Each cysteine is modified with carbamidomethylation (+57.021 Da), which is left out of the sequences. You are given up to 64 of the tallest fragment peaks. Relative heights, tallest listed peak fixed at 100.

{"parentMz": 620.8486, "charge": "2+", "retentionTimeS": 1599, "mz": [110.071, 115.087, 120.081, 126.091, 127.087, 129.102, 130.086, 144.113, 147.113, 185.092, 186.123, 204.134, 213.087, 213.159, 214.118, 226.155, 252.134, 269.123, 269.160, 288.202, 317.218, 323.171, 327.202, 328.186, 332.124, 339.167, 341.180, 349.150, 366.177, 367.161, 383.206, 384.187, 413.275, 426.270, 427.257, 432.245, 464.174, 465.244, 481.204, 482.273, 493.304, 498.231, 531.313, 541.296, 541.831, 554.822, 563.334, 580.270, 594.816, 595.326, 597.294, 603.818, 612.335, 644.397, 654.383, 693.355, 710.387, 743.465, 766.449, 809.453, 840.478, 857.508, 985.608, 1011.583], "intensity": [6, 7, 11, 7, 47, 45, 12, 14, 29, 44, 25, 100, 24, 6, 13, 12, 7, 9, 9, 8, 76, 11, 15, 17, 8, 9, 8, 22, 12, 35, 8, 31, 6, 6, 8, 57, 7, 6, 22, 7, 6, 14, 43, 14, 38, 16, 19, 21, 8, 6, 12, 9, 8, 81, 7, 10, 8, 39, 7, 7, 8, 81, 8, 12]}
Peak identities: 147.113: y1, 204.134: y2, 317.218: y3, 432.245: y4, 531.313: y5, 644.397: y6, 743.465: y7, 857.508: y8, 563.334: y10(2+), 213.087: b2, 384.187: b3, 498.231: b4, 597.294: b5, 710.387: b6, 809.453: b7, 129.102: y1-H2O, 130.086: y1-NH3, 186.123: y2-H2O, 840.478: y8-NH3, 1011.583: y9-NH3, 554.822: y10-NH3(2+), 366.177: b3-H2O, 367.161: b3-NH3, 481.204: b4-NH3, 580.270: b5-NH3, 693.355: b6-NH3, 185.092: a2, 612.335: parent-NH3(2+), 213.159: VL internal, 214.118: NV internal, 269.160: PK[Carbamyl] internal, 327.202: NVL internal, 328.186: LVD internal, 383.206: PK[Carbamyl]N internal, 426.270: NVLV internal, 427.257: VLVD internal, 482.273: PK[Carbamyl]NV internal
Top candidate: DPK[Carbamyl]NVLVDIGK, strong; else [Carbamyl]-DPKNVLVDIGK, very weak
Positional isomers that this scan does not fully resolve.
Molecular formula: C54H93N15O18; Mass error: +0.3 ppm; Share of listed intensity explained: 76%; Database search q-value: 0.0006; Source protein: Transcription termination/antitermination protein NusA (nusA, Q9KYR1); Position in protein: 127-137; Measured neutral mass: 1239.683 Da; Order taken from the database: none

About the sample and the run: The material is from Streptomyces coelicolor. The study maps lysine acetylation and succinylation in Streptomyces coelicolor and tests how deleting the sirtuin-type deacylases CobB1 and CobB2 changes them. Wild type was profiled for the acetylome, and wild type, ∆SccobB1 and ∆SccobB2 were quantified in three biological replicates after antibody enrichment of acetylated or succinylated peptides. Conditions of this sample: strain: M145; material: mycelium cells; medium: TSB with 50 mM glucose; time: log phase, 2 days. The digest was prepared with trypsin. Tandem mass spectra were obtained on Q Exactive HF-X by means of HCD fragmentation.